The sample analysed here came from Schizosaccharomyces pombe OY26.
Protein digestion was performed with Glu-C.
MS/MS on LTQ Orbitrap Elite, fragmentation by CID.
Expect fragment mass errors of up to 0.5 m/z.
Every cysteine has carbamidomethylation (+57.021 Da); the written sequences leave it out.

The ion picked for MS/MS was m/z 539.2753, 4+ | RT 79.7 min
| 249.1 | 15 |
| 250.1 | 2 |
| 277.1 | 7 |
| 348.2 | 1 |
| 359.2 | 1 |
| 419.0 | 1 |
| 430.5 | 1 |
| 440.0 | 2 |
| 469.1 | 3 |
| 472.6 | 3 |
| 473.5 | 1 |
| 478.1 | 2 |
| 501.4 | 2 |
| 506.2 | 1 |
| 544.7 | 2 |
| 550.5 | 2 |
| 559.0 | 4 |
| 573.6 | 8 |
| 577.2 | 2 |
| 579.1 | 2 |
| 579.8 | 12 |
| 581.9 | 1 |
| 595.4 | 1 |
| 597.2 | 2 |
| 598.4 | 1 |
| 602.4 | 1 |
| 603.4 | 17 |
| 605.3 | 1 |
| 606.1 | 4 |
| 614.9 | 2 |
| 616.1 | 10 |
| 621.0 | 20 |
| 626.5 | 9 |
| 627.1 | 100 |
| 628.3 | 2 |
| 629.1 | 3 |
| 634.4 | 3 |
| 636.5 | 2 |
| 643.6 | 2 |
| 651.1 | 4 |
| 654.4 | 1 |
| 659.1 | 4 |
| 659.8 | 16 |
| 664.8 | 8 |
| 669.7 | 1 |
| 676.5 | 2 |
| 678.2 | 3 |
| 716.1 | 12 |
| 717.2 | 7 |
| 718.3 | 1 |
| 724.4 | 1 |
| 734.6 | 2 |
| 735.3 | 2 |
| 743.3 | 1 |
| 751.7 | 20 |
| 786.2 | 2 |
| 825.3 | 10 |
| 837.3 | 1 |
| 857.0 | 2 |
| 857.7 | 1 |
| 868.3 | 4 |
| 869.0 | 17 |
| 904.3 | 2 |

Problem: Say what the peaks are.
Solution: y9++ (559.0) | y10++ +N (616.1) | y11++ +S (659.8) | y12++ +L (716.1) | y13++ +A (751.7) | y14++ +F (825.3) | y15++ +S (868.3) | y16+++ +A (603.4) | y17+++ +A (627.1) | y18+++ +L (664.8) | a2 (249.1) | y15-H2O+++ or y15-NH3+++ (573.6)

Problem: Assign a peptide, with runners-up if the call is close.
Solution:
#1 YLAASFALSNGDRPHLM[+15.9949]KF (confidence 98%)

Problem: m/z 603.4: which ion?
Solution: The signal at m/z 603.4 corresponds to y16+++, namely the last 16 residues (ASFALSNGDRPHLMKF), charge 3+.